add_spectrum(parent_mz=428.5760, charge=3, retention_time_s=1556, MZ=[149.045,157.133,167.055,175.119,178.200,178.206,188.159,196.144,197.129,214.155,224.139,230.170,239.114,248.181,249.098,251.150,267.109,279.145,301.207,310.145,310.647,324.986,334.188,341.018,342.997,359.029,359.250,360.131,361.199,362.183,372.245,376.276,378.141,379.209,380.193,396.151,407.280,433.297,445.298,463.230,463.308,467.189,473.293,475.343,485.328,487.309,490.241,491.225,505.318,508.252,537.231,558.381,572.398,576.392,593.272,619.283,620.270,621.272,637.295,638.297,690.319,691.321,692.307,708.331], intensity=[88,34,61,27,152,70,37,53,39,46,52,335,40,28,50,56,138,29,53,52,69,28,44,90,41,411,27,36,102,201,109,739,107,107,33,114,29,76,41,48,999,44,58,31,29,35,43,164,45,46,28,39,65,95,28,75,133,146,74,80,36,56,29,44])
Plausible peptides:
#1 QIHEEALSK[TMT6plex], probability 0.99
Modified residues: a TMT 6/10/11-plex tag on K9 | Theoretical neutral mass: 1282.7084 Da | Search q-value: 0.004 | Organism: Mus musculus | Measured neutral mass: 1282.706 Da | Order not shown by the fragments: Q1-H3
Fragment assignments: a2 at 214.155 | b2-18 at 224.139 | cleaved tag at 230.170 | HE-28 internal at 239.114 | HE-18 internal at 249.098 | IH internal at 251.150 | HE internal at 267.109 | b5-18(2+) at 310.145 | y1-17 at 359.250 | b3-18 at 361.199 | b3-17 at 362.183 | y1 at 376.276 | HEE-18 internal at 378.141 | b3 at 379.209 | IHE internal at 380.193 | HEE internal at 396.151 | y2-18 at 445.298 | y2 at 463.308 | HEEA internal at 467.189 | b4-18 at 490.241 | b4-17 at 491.225 | b4 at 508.252 | y3-18 at 558.381 | y3 at 576.392 | b5-18 at 619.283 | b5-17 at 620.270 | b5 at 637.295 | b6-18 at 690.319 | b6 at 708.331

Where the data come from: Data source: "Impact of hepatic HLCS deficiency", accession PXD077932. The sample was obtained from Mus musculus. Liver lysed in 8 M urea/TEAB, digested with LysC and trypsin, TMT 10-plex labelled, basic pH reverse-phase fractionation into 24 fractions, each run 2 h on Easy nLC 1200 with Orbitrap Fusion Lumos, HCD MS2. Experimental condition: run type: fraction series; material: liver; genotype: Hlcs floxed; time: 24 h fasted; tmt mix: eGFP-injected control and iCre-injected Hlcs liver knockout; fraction: 7. Cleaved with trypsin. Acquired on Orbitrap Fusion Lumos with HCD.